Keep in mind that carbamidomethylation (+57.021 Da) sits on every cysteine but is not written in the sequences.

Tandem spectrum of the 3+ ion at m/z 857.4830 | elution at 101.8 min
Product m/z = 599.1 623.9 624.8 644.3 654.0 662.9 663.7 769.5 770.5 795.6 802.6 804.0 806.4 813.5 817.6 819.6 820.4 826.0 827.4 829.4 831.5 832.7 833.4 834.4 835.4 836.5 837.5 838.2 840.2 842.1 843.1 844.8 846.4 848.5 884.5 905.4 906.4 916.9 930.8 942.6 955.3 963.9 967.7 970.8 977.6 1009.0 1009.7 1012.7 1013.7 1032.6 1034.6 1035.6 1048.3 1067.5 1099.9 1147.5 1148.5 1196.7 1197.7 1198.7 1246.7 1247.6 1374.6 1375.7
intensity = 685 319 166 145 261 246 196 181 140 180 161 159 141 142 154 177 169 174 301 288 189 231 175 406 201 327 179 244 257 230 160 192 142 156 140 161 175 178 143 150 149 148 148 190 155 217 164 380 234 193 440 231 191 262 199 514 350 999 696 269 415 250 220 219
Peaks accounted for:
ion	m/z
y7	802.6
y9	1012.7
y11	1196.7
y11^2	599.1
y12^2	662.9
y15^2	833.4
b7	834.4
b8	905.4
b9	1034.6
b11	1246.7
b11^2	623.9
b12	1374.6
b15-H2O^2	819.6
a7	806.4
b10 or y21^2	1147.5
b7 iso1	835.4
y9 iso1	1013.7
b9 iso1	1035.6
y11 iso1	1197.7
b11 iso1	1247.6
b12 iso1	1375.7
Top candidate: YLTLEDVAELVQPSPLTLLTVQK
ID confidence: 90%
Modifications: none
Chemical formula: C118H196N26O37
Share of listed intensity explained: 46%
Bond coverage: 7 of 22
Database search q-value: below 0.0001
Organism: Mus musculus
Neutral mass: 2569.427 Da
Order not shown by the fragments: Y1-V7, L10-V11, P13-S14, P15-L16, T17-K23

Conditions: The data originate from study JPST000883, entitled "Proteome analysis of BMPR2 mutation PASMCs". The biological material was derived from Mus musculus. Sample conditions: material: pulmonary artery smooth muscle cells; treatment: hypoxia. The proteins were cleaved with trypsin. The measurements were made on Orbitrap Fusion ETD. Expect fragment mass errors of up to 0.5 m/z.